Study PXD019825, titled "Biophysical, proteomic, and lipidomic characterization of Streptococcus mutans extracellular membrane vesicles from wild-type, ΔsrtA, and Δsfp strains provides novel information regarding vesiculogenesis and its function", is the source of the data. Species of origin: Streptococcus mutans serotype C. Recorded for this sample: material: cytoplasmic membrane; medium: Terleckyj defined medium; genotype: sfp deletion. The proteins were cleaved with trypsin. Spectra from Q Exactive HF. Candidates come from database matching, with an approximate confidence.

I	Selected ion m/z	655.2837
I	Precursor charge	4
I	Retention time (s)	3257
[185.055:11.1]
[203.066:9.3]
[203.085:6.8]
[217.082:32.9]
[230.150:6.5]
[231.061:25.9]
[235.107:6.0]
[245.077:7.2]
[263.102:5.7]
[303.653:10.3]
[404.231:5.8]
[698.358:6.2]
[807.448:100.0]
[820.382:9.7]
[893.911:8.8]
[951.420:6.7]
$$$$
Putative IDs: {"DDVGNSEDFDEDDETKPPFYKR": 0.90}
Molecular formula: C112H160N28O45
Mass error: -1.4 ppm
Backbone bonds with an ion: 6 of 21
Protein match: Mid-cell-anchored protein Z (mapZ, A0AAX1JZV0)
Position in protein: 177-198
Peak annotations: 203.066 [a2] | 217.082 [int. SE] | 230.150 [int. TK] | 231.061 [b2] | 235.107 [int. DF-CO] | 245.077 [int. ED] | 263.102 [int. DF] | 404.231 [y6²⁺] | 698.358 [y11²⁺] | 807.448 [y6] | 820.382 [y13²⁺] | 893.911 [y14²⁺] | 951.420 [y15²⁺]